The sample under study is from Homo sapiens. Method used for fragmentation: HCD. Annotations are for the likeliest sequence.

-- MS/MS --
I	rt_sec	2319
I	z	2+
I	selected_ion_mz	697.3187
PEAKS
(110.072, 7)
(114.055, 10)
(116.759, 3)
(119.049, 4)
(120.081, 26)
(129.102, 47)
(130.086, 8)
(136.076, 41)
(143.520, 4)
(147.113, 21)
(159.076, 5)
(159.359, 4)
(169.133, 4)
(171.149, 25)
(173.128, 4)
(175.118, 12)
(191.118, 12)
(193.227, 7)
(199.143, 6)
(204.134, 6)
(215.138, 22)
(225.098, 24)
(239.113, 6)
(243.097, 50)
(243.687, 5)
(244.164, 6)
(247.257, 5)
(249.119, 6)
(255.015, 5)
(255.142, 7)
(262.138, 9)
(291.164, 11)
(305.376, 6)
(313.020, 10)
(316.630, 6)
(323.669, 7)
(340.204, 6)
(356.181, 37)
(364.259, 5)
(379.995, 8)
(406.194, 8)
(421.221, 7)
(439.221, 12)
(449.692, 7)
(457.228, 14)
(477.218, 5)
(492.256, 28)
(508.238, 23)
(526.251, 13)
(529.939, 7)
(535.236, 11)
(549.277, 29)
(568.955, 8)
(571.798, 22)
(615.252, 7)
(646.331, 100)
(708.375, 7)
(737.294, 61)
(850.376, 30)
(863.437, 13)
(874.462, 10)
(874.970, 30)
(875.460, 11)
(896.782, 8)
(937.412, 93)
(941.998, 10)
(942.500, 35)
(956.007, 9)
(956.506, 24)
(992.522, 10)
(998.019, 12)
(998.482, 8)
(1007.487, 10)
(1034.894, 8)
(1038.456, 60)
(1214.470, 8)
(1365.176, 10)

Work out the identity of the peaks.
m/z 114.055: b1+
m/z 129.102: y1-H2O+
m/z 130.086: y1-NH3+
m/z 147.113: y1+
m/z 204.134: y2+
m/z 243.097: b2+
m/z 291.164: y3+
m/z 316.630: y6-H2O++
m/z 356.181: b3+
m/z 406.194: y4+
m/z 439.221: b4-H2O+
m/z 457.228: b4+
m/z 526.251: b5-H2O+
m/z 535.236: y5+
m/z 737.294: y7+
m/z 850.376: y8+
m/z 937.412: y9+
m/z 1038.456: y10+

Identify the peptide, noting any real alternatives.
[Acetyl]-AELTSLSDEDSGK (prob. 99%)

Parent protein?
Zinc finger protein SNAI1 (SNAI1, O95863), residues 86 to 98.

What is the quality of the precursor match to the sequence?
The expected m/z is 697.3201, making the error -2.0 ppm.

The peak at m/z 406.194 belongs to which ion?
Peak at m/z 406.194, assigned y4+: the last 4 residues (DSGK), charge 1+.

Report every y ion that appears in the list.
y1, y2, y3, y4, y5, y7, y8, y9 and y10.